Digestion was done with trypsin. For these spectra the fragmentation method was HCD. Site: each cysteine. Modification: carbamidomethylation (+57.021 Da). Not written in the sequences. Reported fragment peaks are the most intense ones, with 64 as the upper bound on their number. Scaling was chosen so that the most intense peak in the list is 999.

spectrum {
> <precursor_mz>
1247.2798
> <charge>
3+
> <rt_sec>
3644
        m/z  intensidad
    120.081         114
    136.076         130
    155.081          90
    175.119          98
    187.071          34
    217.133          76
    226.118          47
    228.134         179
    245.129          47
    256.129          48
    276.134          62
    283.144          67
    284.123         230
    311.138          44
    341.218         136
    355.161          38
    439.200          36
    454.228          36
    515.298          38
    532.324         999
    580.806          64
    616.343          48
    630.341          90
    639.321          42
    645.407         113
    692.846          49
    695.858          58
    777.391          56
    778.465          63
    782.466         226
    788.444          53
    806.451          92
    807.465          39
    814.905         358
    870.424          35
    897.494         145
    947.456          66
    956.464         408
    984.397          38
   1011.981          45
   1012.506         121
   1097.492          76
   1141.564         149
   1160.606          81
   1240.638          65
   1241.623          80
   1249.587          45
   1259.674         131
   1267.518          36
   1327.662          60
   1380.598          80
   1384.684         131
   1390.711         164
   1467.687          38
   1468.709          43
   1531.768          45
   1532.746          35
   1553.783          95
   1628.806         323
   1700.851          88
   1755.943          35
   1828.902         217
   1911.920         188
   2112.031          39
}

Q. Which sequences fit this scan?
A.
- LNLLQSHPQEVMYFQPGEPFGSVEDDHIPFLR | 0.99

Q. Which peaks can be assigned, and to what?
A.
532.324,y4
956.464,y17^2+
814.905,y14^2+
1628.806,y14
284.123,internal-PGE
782.466,y6
1828.902,b15
1911.920,y17
228.134,b2
1390.711,b12
1141.564,y9
897.494,y7
341.218,b3
1259.674,b11
1384.684,y12
136.076,Imm-Y
120.081,Imm-F
645.407,y5
175.119,y1
1553.783,b13
806.451,b7
630.341,b11^2+
155.081,internal-PG
1700.851,b14
1160.606,b10
217.133,internal-PF-28
283.144,internal-YF-28
947.456,y17-18^2+
1240.638,y10
580.806,b10^2+
276.134,internal-FQ
1327.662,y11
695.858,b12^2+
777.391,b13^2+
788.444,b7-18
692.846,y12^2+
245.129,internal-PF
226.118,internal-PQ
1011.981,y18-17^2+
311.138,internal-YF
2112.031,b18
515.298,y4-17
355.161,internal-PQE
1467.687,y25^2+
439.200,internal-YFQ
454.228,internal-PQEV
870.424,y15-18^2+
187.071,internal-GE